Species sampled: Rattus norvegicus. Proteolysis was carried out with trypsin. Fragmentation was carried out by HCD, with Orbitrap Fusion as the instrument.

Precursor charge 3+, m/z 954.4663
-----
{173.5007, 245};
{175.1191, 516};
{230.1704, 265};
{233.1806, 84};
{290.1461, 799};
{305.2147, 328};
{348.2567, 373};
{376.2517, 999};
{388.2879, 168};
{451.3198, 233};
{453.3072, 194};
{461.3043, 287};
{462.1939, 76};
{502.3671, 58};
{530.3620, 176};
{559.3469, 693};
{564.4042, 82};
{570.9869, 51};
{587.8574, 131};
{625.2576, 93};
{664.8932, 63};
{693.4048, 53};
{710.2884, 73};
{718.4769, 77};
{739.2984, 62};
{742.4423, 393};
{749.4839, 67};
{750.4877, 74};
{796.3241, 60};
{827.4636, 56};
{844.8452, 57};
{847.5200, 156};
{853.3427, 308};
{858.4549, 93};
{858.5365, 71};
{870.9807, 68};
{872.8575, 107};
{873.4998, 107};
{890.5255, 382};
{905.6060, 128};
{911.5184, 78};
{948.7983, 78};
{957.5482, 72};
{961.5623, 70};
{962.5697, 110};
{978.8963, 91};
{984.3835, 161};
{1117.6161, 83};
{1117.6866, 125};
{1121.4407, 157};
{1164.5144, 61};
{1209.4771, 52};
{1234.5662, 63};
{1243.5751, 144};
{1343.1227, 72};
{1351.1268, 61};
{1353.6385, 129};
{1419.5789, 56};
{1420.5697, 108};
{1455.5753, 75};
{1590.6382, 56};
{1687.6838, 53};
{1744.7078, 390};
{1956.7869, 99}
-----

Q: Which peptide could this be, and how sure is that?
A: [+304.2071]-APK[+304.2071]PDGPGGGPGGSHMGGNYGDDR (confidence 0.99)

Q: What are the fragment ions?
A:
376.2517,b1
290.1461,y2
559.3469,b5++
175.1191,y1
742.4423,internal PK[+304.2071]PD
1744.7078,y19
348.2567,a1
305.2147,whole tag
853.3427,y8
453.3072,b3++
530.3620,internal PK[+304.2071]
984.3835,y9
1121.4407,y10
1243.5751,y23++
587.8574,b6++
905.6060,b3
1117.6866,b5
872.8575,y19++
1956.7869,y21
625.2576,y5
978.8963,y21++
948.7983,parent-NH3+++
462.1939,y4
710.2884,y14++
870.9807,b14++
1234.5662,y23-H2O++
664.8932,b8++
739.2984,y6
796.3241,y7
502.3671,internal PK[+304.2071]-CO
1590.6382,y17
827.4636,b13++
1419.5789,y14
693.4048,b9++
1687.6838,y18

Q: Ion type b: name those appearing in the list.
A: b1, b3, b5, b6, b8, b9, b13 and b14.

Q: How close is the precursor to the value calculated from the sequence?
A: Expected m/z 954.4675; deviation -1.3 ppm.